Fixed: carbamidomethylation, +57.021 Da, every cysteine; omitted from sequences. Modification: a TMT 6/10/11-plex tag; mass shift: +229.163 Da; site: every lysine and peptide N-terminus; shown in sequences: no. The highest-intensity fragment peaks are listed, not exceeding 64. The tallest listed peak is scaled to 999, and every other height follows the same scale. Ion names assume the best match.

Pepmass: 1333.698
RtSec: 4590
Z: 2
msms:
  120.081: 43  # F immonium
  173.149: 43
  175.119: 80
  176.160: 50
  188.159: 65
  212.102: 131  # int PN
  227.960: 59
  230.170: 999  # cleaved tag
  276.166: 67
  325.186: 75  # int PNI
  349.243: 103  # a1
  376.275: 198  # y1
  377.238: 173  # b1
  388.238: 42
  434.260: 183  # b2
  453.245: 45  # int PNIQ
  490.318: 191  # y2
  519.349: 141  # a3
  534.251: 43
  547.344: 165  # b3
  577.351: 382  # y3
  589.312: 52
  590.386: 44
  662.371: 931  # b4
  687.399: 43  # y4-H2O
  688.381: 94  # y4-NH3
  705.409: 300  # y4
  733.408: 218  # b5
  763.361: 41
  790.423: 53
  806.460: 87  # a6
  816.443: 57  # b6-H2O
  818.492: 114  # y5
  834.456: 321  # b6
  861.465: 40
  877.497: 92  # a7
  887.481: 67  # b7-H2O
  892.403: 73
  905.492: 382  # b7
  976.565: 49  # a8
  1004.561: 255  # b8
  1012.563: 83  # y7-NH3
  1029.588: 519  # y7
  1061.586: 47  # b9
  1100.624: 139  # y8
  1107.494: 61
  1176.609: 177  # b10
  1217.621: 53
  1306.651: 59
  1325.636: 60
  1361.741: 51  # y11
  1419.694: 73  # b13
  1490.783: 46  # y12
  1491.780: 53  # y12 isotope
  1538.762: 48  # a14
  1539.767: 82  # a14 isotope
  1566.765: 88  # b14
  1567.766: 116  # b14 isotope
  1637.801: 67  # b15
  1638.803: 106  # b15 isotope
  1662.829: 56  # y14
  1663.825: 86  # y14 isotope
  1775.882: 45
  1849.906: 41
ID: FGLDATAVGDEGGFAPNIQSNK (99%)
PTMs: only the fixed ones | Chemical formula: C112[13C]8H186N28[15N]2O38 | Matched intensity: 88% | Bonds covered: 19 of 21 | From protein: Enolase (Eno, P15007) | Location: 267-288

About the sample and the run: Species: Drosophila melanogaster. Sample conditions: material: embryos; time: 18-24 h after egg laying; extract: anti-HA immunoprecipitation; mixed conditions: BRWD3-HA IP and Oregon-R control IP, 3 replicates each. Digested with trypsin. Instrument: Orbitrap Fusion, HCD.